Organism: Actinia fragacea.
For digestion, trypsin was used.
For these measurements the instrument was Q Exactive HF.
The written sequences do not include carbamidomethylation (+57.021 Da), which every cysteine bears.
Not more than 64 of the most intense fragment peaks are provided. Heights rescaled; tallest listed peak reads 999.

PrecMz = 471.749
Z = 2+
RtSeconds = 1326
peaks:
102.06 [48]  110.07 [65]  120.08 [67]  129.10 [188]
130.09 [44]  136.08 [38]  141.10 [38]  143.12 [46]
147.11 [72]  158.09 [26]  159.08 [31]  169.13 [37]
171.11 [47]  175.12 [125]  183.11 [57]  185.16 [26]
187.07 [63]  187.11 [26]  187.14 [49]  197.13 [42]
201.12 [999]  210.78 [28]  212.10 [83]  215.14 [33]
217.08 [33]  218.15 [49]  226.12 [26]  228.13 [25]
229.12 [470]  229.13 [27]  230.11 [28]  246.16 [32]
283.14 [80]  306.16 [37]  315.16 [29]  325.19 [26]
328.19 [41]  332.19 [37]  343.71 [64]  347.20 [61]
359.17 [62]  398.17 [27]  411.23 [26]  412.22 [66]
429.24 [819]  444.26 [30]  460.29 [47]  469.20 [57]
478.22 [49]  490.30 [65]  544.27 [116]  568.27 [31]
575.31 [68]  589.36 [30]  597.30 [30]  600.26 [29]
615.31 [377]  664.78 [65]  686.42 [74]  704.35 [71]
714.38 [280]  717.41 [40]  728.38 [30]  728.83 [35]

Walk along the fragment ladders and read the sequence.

The precursor sits at m/z 471.749 with charge 2+, so the neutral mass is 941.483 Da.

Series: y; read from: C-terminus; start: water plus a proton (19.018):
y1 147.11: +128.09 = K
y2 218.15: +71.04 = A
y3 332.19: +114.04 = N
y4 429.24: +97.05 = P
y5 544.27: +115.03 = D
y6 615.31: +71.04 = A
y7 714.38: +99.07 = V
From the final y ion to the whole peptide (MH+): 228.11 = a gap that could be D + L/I, or E + V, or M + P

The b series is read from the N-terminus and starts from a proton (1.007):
b2 229.12: +228.11 = a gap that could be D + L/I, or E + V, or M + P
b3 328.19: +99.07 = V

Together the steps give (228.11 Da)VADPNAK, with each open stretch written as its mass.

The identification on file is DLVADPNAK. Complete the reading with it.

Gap 228.11 -> DL (228.111)
Total: 941.482 Da calculated, 941.483 Da from the precursor.

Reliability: 99%
Fragment assignments:
* 129.10 = y1-H2O
* 130.09 = y1-NH3
* 143.12 = int VA-CO
* 147.11 = y1
* 159.08 = int AD-CO
* 171.11 = int VA
* 187.07 = int AD
* 201.12 = a2
* 212.10 = int PN
* 218.15 = y2
* 229.12 = b2
* 283.14 = int PNA
* 315.16 = y3-NH3
* 328.19 = b3
* 332.19 = y3
* 398.17 = int ADPN
* 411.23 = y4-H2O
* 412.22 = y4-NH3
* 429.24 = y4
* 544.27 = y5
* 597.30 = y6-H2O
* 615.31 = y6
* 714.38 = y7